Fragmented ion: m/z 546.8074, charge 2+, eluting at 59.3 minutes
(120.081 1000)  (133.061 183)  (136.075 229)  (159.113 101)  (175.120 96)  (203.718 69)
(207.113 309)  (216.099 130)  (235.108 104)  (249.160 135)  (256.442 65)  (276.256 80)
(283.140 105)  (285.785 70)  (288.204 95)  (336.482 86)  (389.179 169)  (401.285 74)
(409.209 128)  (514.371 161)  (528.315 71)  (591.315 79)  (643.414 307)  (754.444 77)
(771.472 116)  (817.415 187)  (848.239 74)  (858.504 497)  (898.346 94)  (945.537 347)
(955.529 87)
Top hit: FSSQELILR
Probability correct: 99%
Modifications: none; Chemical formula: C49H81N13O15; Calculated monoisotopic mass: 1091.5975 Da; Mass error: +2.5 ppm; Bonds covered: 8 of 8; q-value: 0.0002; Protein match: Protein-glutamine gamma-glutamyltransferase E (TGM3, Q08188); Protein positions: 25-33; Taxon: Homo sapiens
Annotated peaks: y1 = 175.120; y2 = 288.204; y3 = 401.285; y4 = 514.371; y5 = 643.414; y6 = 771.472; y7 = 858.504; y8 = 945.537; b2 = 235.108; y6-NH3 = 754.444; a2 = 207.113; int. SQ = 216.099; imm(F) = 120.081

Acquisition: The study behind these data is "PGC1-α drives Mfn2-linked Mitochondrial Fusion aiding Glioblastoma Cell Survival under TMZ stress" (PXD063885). Organism(s): Homo sapiens. Proteolysis: trypsin. Fragment spectra were generated by HCD and measured on Orbitrap Exploris 240.